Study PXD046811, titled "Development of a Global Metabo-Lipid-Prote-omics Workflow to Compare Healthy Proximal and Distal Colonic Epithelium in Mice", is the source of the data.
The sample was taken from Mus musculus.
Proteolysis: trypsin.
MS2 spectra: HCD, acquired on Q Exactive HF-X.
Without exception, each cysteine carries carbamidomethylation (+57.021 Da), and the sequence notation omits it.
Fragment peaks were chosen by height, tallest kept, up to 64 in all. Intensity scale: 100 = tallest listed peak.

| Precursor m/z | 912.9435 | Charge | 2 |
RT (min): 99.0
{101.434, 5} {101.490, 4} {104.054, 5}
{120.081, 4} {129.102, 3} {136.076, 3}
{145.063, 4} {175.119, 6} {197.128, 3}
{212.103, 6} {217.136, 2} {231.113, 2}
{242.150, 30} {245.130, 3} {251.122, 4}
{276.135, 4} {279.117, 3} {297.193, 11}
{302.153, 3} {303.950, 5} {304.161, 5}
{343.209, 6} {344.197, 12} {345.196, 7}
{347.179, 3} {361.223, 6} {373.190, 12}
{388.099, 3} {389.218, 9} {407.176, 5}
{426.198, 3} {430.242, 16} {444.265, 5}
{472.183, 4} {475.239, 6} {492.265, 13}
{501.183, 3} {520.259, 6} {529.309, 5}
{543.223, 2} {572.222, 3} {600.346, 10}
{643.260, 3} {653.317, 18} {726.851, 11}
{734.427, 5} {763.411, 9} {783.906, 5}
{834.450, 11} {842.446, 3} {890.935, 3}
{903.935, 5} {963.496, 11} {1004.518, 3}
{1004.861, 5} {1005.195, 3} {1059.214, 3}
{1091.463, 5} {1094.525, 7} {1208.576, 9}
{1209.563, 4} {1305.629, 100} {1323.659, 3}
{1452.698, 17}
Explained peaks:
mz,ion
1305.629,y12
242.150,b3
653.317,y12^2
1452.698,y13
430.242,y4
492.265,a5
373.190,b4
726.851,y13^2
834.450,y8
963.496,y9
600.346,y6
763.411,y7
1208.576,y11
1094.525,y10
345.196,a4
175.119,y1
343.209,y3
520.259,b5
212.103,PN internal
529.309,y5
903.935,precursor-H2O^2
104.054,imm M
251.122,MF-CO internal
120.081,imm F
279.117,MF internal
136.076,imm Y
302.153,GLM internal
245.130,LM internal
543.223,PNMEA internal
217.136,LM-CO internal
Peptide matches: {"AGLMFPNMEAYAVSPAR": "99%"}
PTMs: none
Molecular formula: C81H125N21O23S2
Share of listed intensity explained: 70%